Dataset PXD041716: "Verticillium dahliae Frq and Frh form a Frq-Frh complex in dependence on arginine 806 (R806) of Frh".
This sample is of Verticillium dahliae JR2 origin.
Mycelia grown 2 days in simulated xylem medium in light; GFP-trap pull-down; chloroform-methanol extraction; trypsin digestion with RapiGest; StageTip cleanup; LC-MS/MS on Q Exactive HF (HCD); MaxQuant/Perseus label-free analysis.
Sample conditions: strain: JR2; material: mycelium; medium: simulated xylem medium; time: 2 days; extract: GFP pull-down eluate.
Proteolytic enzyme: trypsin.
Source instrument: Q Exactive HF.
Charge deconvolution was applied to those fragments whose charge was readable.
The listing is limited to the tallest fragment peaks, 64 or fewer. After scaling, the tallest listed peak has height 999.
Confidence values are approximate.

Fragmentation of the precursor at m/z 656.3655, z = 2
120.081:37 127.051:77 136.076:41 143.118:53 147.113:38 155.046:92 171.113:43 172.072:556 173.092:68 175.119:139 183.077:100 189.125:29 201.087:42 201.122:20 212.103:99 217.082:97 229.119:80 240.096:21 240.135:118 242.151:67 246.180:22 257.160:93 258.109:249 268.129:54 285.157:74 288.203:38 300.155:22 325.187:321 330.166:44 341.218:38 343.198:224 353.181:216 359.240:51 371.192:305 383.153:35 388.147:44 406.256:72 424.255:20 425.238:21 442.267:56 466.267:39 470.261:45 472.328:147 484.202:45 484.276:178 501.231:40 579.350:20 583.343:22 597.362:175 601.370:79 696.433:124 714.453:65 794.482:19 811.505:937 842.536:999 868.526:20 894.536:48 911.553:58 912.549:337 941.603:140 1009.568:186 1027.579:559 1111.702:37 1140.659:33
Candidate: GNIDTPLELAIR (0.99)
Elemental formula: C57H98N16O19
Theoretical neutral mass: 1310.7194 Da
Protein: Phosphoketolase (BJF96_g5862, A0A2J8DGH6)
Protein positions: 743-754
Neutral mass: 1310.716 Da
Peak identities: 811.505 is y7 | 1027.579 is y9 | 172.072 is b2 | 912.549 is y8 | 1009.568 is y9-H2O | 472.328 is y4 | 175.119 is y1 | 217.082 is internal DT | 257.160 is a3 | 155.046 is b2-NH3 | 229.119 is internal ID | 601.370 is y5 | 285.157 is b3 | 406.256 is y7++ | 714.453 is y6 | 268.129 is b3-NH3 | 359.240 is y3 | 894.536 is y8-H2O | 484.202 is b5-NH3 | 330.166 is internal IDT | 501.231 is b5 | 288.203 is y2 | 383.153 is b4-NH3 | 1140.659 is y10 | 201.122 is internal ID-CO | 794.482 is y7-NH3